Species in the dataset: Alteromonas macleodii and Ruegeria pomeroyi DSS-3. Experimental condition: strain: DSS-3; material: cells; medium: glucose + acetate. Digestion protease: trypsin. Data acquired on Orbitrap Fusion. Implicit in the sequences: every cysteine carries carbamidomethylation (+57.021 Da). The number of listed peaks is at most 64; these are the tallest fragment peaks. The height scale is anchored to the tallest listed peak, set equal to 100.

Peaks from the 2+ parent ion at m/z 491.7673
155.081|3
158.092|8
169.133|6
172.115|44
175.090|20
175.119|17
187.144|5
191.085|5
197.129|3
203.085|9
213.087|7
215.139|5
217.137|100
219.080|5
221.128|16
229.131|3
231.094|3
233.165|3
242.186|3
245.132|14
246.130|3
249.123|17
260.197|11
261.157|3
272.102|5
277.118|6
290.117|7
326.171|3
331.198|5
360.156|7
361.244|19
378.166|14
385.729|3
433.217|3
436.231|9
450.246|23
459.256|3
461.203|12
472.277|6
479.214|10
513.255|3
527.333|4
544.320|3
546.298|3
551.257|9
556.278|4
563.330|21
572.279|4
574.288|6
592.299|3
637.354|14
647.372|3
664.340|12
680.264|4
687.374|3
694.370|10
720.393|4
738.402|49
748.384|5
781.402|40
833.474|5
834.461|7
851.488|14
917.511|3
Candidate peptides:
- MLTFETLK - secure
PTMs: none
Elemental formula: C45H75N9O13S
Calculated mass: 981.5205 Da
Precursor mass error: -0.5 ppm
Bonds covered: 5 of 7
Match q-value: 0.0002
Protein match: Gamma-glutamylisopropylamide synthetase, putative (SPO2607, Q5LQ88)
Taxon: Ruegeria pomeroyi
Observed mass: 981.520 Da
Explained peaks: 260.197 y2, 361.244 y3, 637.354 y5, 738.402 y6, 851.488 y7, 245.132 b2, 242.186 y2-H2O, 472.277 y4-H2O, 720.393 y6-H2O, 833.474 y7-H2O, 834.461 y7-NH3, 217.137 a2, 360.156 internal-TFE-H2O, 378.166 internal-TFE, 479.214 internal-TFET
Likely also present: AMSMLGFAR [z=2] - 175.119 y1, 203.085 b2, 290.117 b3, 450.246 y4, 563.330 y5, 694.370 y6, 781.402 y7